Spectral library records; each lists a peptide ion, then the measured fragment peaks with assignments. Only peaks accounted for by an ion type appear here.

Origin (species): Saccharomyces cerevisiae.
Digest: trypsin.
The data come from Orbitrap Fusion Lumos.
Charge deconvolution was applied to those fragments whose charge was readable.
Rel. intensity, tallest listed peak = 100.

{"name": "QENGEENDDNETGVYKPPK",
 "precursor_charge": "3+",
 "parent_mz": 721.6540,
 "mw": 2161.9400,
 "mz": [1791.808, 1587.730, 1476.701, 1132.601, 1127.394, 1018.559, 1013.350, 953.436, 898.324, 889.517, 867.902, 803.375, 788.469, 783.296, 731.449, 729.847, 669.250, 632.378, 469.315, 412.147, 355.126, 341.219, 323.208, 301.115, 292.166, 259.093, 258.109, 244.166, 244.094, 241.082, 240.098, 230.113, 226.155, 226.083],
 "rel_int": [12, 10, 9, 4, 7, 6, 7, 5, 5, 31, 3, 4, 29, 3, 5, 3, 6, 14, 9, 10, 8, 100, 6, 6, 11, 4, 5, 13, 3, 8, 4, 8, 4, 2],
 "annotation": ["y16", "y14-H2O", "y13", "y10", "b10-H2O", "y9", "b9-H2O", "y17^2", "b8-H2O", "y8", "y15^2", "y14^2", "y7", "b7-H2O", "y6", "y13-H2O^2", "b6-H2O", "y5", "y4", "b4-NH3", "b3-NH3", "y3", "y3-H2O", "internal-ENG", "internal-YK", "internal-EE", "b2", "y2", "internal-EN", "b2-NH3", "b2-H2O", "a2", "y2-H2O", "internal-EN-H2O"]}
Match probability: 99%

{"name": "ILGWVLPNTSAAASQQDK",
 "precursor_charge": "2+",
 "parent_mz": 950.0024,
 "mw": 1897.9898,
 "mz": [1672.827, 1429.730, 1412.699, 1330.662, 1313.625, 1312.652, 1217.577, 1200.552, 1199.566, 1120.525, 1006.483, 905.432, 818.402, 747.364, 682.429, 676.327, 654.436, 609.294, 605.290, 569.346, 542.257, 541.351, 518.257, 501.230, 470.277, 456.261, 442.282, 399.238, 390.199, 373.172, 372.189, 357.193, 343.177, 313.150, 286.155, 284.197, 258.161, 244.108, 227.176, 216.113, 213.160, 212.103, 199.181],
 "rel_int": [3, 16, 2, 34, 2, 2, 100, 7, 7, 7, 7, 6, 5, 10, 4, 9, 3, 2, 12, 13, 3, 9, 2, 3, 9, 19, 12, 2, 2, 2, 2, 10, 15, 4, 3, 7, 3, 12, 6, 5, 2, 2, 6],
 "annotation": ["y16", "y14", "y14-NH3", "y13", "y13-NH3", "y13-H2O", "y12", "y12-NH3", "y12-H2O", "y11", "y10", "y9", "y8", "y7", "b6", "y6", "a6", "y12^2", "y5", "b5", "internal-PNTSAA", "a5", "y4", "y4-NH3", "b4", "internal-LGWV", "a4", "internal-WVL", "y3", "y3-NH3", "y3-H2O", "internal-LGW", "internal-GWV", "internal-PNT", "internal-WV", "b3", "internal-WV-CO", "internal-GW", "b2", "internal-GW-CO", "internal-VL", "internal-PN", "a2"]}
Match probability: 99%

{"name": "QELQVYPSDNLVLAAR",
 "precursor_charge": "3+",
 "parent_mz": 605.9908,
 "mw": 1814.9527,
 "mz": [1055.587, 1038.568, 958.535, 871.498, 761.383, 756.472, 642.433, 598.320, 581.297, 580.310, 529.346, 527.247, 499.252, 482.224, 481.242, 430.278, 414.164, 391.198, 371.193, 317.193, 243.134, 242.150, 228.134, 215.139, 200.139, 185.093],
 "rel_int": [100, 9, 38, 27, 22, 14, 19, 29, 23, 14, 93, 11, 34, 15, 9, 88, 14, 10, 14, 13, 11, 12, 17, 18, 19, 9],
 "annotation": ["y10", "y10-NH3", "y9", "y8", "b6", "y7", "y6", "b5", "b5-NH3", "b5-H2O", "y5", "internal-PSDNL", "b4", "b4-NH3", "b4-H2O", "y4", "internal-PSDN", "internal-QVY", "b3", "y3", "internal-EL", "internal-LQ", "internal-QV", "internal-EL-CO", "internal-QV-CO", "internal-PS"]}
Match probability: 99%

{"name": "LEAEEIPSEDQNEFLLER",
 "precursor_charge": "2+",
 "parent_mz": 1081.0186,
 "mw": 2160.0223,
 "mz": [1718.823, 1589.781, 1476.696, 1458.688, 1379.644, 1292.612, 1163.569, 1048.543, 1031.517, 920.484, 685.341, 677.399, 657.346, 572.257, 554.247, 544.262, 530.331, 459.173, 443.214, 425.204, 417.246, 415.219, 372.177, 354.167, 330.130, 314.172, 312.120, 259.093, 243.134, 241.082, 215.139, 201.087],
 "rel_int": [3, 7, 100, 3, 5, 2, 5, 8, 1, 2, 1, 3, 1, 5, 2, 2, 1, 3, 5, 1, 2, 1, 2, 2, 8, 3, 2, 3, 6, 1, 2, 4],
 "annotation": ["y14", "y13", "y12", "y12-H2O", "y11", "y10", "y9", "y8", "y8-NH3", "y7", "b6", "y5", "a6", "b5", "b5-H2O", "a5", "y4", "internal-EAEE", "b4", "b4-H2O", "y3", "a4", "internal-EEI", "internal-EEI-H2O", "internal-EAE", "b3", "internal-EAE-H2O", "internal-EE", "b2", "internal-EE-H2O", "a2", "internal-EA"]}
Match probability: 99%